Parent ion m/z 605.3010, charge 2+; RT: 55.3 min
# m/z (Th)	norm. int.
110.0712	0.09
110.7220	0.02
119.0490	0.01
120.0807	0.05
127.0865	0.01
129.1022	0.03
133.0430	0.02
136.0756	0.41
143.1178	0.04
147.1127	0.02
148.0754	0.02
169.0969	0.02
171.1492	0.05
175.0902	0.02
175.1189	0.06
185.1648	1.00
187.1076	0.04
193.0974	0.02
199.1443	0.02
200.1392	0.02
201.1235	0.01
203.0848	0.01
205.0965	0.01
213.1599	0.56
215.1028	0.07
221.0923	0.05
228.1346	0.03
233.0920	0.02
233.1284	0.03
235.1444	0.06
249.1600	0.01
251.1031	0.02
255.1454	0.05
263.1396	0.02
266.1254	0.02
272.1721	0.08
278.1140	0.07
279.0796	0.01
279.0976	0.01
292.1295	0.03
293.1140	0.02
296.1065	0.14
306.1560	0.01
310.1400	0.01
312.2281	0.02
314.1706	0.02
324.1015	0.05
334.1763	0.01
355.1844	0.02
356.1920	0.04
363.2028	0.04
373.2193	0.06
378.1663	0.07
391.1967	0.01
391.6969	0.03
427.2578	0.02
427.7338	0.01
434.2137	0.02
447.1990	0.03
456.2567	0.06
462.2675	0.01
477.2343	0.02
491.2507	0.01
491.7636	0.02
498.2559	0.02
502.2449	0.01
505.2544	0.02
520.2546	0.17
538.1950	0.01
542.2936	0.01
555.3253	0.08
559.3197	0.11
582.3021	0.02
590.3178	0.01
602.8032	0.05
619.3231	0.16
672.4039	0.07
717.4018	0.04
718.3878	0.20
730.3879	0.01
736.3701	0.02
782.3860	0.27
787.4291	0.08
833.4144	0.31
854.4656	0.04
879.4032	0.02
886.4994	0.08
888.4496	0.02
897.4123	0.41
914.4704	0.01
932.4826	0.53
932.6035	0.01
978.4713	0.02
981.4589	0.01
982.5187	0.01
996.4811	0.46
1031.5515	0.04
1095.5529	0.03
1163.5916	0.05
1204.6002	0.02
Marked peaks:
  175.1189 y1+
  462.2675 y4+
  559.3197 y5+
  672.4039 y6+
  787.4291 y7+
  886.4994 y8+
  324.1015 b2+
  538.1950 b4+
  542.2936 y5-NH3+
  1031.5515 y9-H2O+
  133.0430 a1+
  296.1065 a2+
  136.0756 imm. Y
Potential peptides:
1) C(+57.02)YVDIPSTVR (moderate)
Precursor neutral mass: 1208.587 Da

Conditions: Enzyme used for proteolysis: trypsin. MS2 spectra: HCD, acquired on Orbitrap Exploris 480.